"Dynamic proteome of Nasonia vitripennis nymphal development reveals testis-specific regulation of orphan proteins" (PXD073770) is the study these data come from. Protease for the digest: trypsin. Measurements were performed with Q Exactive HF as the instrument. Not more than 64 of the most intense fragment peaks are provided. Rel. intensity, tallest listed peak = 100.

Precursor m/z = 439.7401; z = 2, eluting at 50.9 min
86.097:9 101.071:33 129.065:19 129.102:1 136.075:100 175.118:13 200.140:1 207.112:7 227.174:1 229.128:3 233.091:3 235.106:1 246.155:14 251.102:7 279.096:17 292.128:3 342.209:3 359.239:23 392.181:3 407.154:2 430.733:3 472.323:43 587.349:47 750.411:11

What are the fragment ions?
{"175.118": "y1", "246.155": "y2", "359.239": "y3", "472.323": "y4", "587.349": "y5", "750.411": "y6", "129.065": "b2", "292.128": "b3", "407.154": "b4", "229.128": "y2-NH3", "342.209": "y3-NH3", "101.071": "a2", "430.733": "precursor-H2O(2+)", "207.112": "AY-CO internal", "227.174": "LL internal", "235.106": "AY internal", "251.102": "YD-CO internal", "279.096": "YD internal", "392.181": "YDL internal", "86.097": "imm. L/I", "136.075": "imm. Y"}

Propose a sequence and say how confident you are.
- GAYDLLAR (confident, 99%)

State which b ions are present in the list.
b2, b3 and b4.

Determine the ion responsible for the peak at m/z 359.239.
m/z 359.239 is labelled y3, which refers to the last 3 residues (LAR), charge 1+.

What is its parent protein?
Uncharacterized protein (100118531, A0A7M6UVR8), residues 391 to 398 (shared; other genes: 1).